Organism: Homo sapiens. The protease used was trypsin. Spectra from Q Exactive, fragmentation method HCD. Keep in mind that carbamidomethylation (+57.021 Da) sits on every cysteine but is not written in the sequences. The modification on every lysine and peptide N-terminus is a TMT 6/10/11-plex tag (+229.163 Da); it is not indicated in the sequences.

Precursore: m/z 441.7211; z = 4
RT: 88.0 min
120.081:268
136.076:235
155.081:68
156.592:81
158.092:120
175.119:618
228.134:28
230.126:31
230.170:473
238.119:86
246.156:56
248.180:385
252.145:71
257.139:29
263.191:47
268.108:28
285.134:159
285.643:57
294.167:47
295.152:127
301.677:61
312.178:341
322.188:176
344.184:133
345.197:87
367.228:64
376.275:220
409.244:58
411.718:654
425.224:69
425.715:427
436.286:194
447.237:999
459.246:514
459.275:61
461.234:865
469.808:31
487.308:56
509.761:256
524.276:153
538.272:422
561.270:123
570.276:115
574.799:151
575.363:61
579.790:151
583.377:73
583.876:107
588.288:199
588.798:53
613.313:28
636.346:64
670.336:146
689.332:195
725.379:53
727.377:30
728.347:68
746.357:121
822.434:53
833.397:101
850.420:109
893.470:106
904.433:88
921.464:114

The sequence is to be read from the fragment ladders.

In neutral form, the 4+ precursor at m/z 441.7211 has a mass of 1762.855 Da.

Stepping through the y ions from the C-terminus, beginning from water plus a proton (19.018):
y1 175.119: +156.101 = R
y2 312.178: +137.059 = H
y3 459.246: +147.068 = F
y4 588.288: +129.042 = E
y5 689.332: +101.044 = T
y6 746.357: +57.025 = G
Between the last y ion and the whole peptide (MH+): 1017.51 = a stretch that the mass alone does not identify

b series, N-terminal residue first, counted from a proton (1.007):
b1 345.197: +344.190 = D with the terminal +229.16
b 850.420: +505.223 = a stretch that the mass alone does not identify
b 921.464: +71.044 = A

Across the two ladders, b 921.464 to the complement of y 746.357: 97.05 = P

Combined: D[505.223]APGTEFHR. These steps give only the mass of each gap.

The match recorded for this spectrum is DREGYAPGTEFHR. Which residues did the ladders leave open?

505.223 Da is REGY, whose residues add up to 505.228.
The peptide's calculated mass is 1762.859 Da.

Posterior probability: 99%
Interpreted peaks: 175.119 y1 | 312.178 y2 | 156.592 y2(2+) | 459.246 y3 | 230.126 y3(2+) | 588.288 y4 | 689.332 y5 | 746.357 y6 | 345.197 b1 | 344.184 b4(2+) | 850.420 b5 | 425.715 b5(2+) | 921.464 b6 | 461.234 b6(2+) | 509.761 b7(2+) | 538.272 b8(2+) | 588.798 b9(2+) | 158.092 y1-17 | 294.167 y2-18 | 295.152 y2-17 | 570.276 y4-18 | 285.643 y4-18(2+) | 728.347 y6-18 | 613.313 b3-17 | 670.336 b4-17 | 833.397 b5-17 | 904.433 b6-17 | 579.790 b9-18(2+) | 822.434 a5 | 893.470 a6 | 155.081 int. PG | 257.139 int. FH-28 | 285.134 int. FH | 120.081 immonium F | 136.076 immonium Y | 230.170 cleaved tag